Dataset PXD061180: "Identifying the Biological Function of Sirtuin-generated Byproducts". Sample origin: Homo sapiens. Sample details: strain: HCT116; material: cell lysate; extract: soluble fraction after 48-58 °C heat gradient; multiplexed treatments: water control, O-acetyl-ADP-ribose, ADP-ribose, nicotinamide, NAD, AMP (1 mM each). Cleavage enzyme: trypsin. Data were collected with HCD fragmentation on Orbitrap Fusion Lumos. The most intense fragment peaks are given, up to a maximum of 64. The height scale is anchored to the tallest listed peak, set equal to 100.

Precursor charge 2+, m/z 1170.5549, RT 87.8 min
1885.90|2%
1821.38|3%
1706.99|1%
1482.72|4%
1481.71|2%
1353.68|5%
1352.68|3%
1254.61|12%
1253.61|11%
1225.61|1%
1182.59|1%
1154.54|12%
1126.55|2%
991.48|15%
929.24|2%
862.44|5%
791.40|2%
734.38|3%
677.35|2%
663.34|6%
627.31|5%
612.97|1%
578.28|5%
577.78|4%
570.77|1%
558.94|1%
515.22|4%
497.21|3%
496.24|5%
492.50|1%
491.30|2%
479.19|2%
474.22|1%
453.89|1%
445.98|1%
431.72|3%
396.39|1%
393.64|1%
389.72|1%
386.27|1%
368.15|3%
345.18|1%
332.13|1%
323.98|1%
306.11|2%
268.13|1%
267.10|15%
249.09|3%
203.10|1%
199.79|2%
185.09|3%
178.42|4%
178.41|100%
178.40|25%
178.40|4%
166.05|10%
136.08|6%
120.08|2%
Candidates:
1. [TMTpro]-WGDAGAEYVVESTGVFTTM[Oxidation] (0.99)
Calculated monoisotopic mass: 2339.0952 Da; Intensity explained: 41%; Cleavages seen: 14 of 18; Cleavage: one end was not made by the enzyme
Marked peaks: 120.08: imm(F), 136.08: imm(Y), 166.05: y1, 203.10: y2-CH4SO, 249.09: y2-H2O, 267.10: y2, 345.18: internal-STGV, 368.15: y3, 491.30: b1, 497.21: y4-H2O, 515.22: y4, 663.34: b3, 734.38: b4, 791.40: b5, 862.44: b6, 991.48: b7, 1126.55: a8, 1154.54: b8, 1225.61: a9, 1253.61: b9, 1254.61: b9 iso1, 1352.68: b10, 1353.68: b10 iso1, 1481.71: b11, 1482.72: b11 iso1